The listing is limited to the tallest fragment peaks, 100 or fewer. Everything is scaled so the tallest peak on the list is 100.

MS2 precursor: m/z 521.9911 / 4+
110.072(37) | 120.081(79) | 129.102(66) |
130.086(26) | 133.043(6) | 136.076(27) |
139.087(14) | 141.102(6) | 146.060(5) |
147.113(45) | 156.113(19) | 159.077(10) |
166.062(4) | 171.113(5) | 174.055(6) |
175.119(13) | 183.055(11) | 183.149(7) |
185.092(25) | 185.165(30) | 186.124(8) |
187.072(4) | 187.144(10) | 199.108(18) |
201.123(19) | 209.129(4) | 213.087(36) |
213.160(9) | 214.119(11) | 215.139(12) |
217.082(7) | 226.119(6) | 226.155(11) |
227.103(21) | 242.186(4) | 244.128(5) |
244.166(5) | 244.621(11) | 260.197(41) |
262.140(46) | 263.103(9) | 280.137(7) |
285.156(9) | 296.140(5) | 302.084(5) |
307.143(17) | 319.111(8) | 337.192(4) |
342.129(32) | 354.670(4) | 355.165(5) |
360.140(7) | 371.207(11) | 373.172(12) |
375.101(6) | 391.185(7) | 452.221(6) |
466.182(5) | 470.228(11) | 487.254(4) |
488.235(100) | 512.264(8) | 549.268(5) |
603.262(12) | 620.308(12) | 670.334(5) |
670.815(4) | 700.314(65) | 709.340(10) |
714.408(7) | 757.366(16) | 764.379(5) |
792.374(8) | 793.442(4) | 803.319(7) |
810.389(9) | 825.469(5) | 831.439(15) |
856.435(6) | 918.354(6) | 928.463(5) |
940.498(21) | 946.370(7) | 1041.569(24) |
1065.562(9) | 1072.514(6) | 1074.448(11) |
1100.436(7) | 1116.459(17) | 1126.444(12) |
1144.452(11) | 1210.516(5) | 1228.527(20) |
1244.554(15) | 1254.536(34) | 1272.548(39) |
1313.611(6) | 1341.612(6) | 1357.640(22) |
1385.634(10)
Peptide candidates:
#1 KPEDW[Dioxidation]DDRPTIPDPEDK, probability 85%
Mods: dioxidation on W5; Formula: C89H133N23O35; Theoretical neutral mass: 2083.9334 Da; Precursor error: +0.9 ppm; Explained intensity: 41%; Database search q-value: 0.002; Observed mass: 2083.935 Da
Ion assignments:
129.102  y1-H2O
130.086  y1-NH3
147.113  y1
209.129  b2-NH3
226.155  b2
227.103  b4-NH3 2+
244.128  y2-H2O
244.621  y4 2+
262.140  y2
342.129  int. PED
373.172  y3-H2O
391.185  y3
470.228  b4
488.235  y4
603.262  y5
700.314  y6
803.319  b6
918.354  b7
1074.448  b8
1244.554  a10
1254.536  b10-H2O
1272.548  b10
1357.640  a11
1385.634  b11

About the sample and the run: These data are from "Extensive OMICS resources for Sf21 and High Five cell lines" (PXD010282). Organisms in this study: Spodoptera frugiperda and Trichoplusia ni. For digestion, trypsin was used. Charge deconvolution was applied to those fragments whose charge was readable.